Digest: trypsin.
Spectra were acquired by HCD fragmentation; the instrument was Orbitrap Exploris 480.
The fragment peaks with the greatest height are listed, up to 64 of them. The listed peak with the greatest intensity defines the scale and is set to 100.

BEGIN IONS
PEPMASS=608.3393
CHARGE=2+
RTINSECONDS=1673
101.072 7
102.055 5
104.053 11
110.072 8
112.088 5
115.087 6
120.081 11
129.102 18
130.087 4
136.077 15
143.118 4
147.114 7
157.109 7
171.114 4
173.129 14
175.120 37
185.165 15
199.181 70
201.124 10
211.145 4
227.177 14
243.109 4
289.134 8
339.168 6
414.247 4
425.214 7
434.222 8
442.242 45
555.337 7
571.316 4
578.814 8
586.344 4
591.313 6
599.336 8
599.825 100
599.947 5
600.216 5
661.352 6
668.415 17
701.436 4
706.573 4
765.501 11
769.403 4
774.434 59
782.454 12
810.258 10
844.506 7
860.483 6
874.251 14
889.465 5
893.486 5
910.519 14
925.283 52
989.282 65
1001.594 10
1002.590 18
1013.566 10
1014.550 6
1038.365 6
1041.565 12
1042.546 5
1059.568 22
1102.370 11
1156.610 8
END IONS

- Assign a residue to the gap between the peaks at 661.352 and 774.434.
  The match is leucine or isoleucine (L/I): gap 113.082, residue mass 113.084.

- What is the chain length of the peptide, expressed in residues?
  Length: 10 residues.

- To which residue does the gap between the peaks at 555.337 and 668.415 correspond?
  Delta = 113.078; match: leucine or isoleucine (L/I) (residue mass 113.084).

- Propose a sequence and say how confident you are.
  RGLDILNQMR (firm)

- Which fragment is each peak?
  [(175.120, "y1"), (434.222, "y3"), (661.352, "y5"), (774.434, "y6"), (889.465, "y7"), (1059.568, "y9"), (442.242, "b4"), (555.337, "b5"), (668.415, "b6"), (782.454, "b7"), (910.519, "b8"), (1041.565, "b9"), (157.109, "y1-H2O"), (289.134, "y2-NH3"), (1042.546, "y9-NH3"), (425.214, "b4-NH3"), (893.486, "b8-NH3"), (414.247, "a4"), (1013.566, "a9"), (599.336, "p-H2O++"), (599.825, "p-NH3++"), (143.118, "internal GL-CO"), (171.114, "internal GL"), (199.181, "internal IL-CO"), (227.177, "internal IL"), (243.109, "internal NQ"), (101.072, "Q immonium"), (104.053, "M immonium"), (112.088, "R-NH3 immonium")]

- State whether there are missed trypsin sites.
  Total missed: 1 (after R1).

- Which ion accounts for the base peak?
  The ion observed at m/z 599.825 is p-NH3++. It represents the whole peptide after loss of ammonia.

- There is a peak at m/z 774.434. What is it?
  m/z 774.434 is assigned as y6, that is, the last 6 residues (ILNQMR), charge 1+.